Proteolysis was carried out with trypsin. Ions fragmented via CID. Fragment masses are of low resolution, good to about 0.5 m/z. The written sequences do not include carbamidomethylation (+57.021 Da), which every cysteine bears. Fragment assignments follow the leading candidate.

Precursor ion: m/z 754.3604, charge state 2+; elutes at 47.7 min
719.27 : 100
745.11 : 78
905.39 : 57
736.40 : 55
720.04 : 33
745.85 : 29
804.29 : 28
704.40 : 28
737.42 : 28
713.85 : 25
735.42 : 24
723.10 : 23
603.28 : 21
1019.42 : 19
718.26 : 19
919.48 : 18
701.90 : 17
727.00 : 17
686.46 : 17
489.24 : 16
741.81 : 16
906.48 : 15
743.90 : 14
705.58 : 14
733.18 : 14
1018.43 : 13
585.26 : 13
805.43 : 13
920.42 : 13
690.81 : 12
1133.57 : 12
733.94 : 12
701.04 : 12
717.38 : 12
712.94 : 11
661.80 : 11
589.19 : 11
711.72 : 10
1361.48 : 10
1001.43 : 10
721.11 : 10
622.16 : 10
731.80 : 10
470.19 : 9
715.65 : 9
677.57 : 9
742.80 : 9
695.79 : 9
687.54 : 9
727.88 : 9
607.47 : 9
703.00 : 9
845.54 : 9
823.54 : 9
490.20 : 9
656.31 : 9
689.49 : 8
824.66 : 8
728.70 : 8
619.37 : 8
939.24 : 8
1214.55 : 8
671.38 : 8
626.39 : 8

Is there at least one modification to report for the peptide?
Negative.

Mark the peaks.
y4+: 489.24
y6+: 717.38
y7+: 804.29
y8+: 905.39
y9+: 1018.43
y10+: 1133.57
b5+: 490.20
b6+: 603.28
b7+: 704.40
b10+: 1019.42
b13+: 1361.48
b6-H2O+: 585.26
b10-H2O+: 1001.43
p-H2O++: 745.11
b7+ isotope: 705.58
y7+ isotope: 805.43
y8+ isotope: 906.48

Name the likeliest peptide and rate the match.
GSETDITSEVNDIK
Reliability: high

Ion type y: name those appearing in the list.
y4, y6, y7, y8, y9 and y10.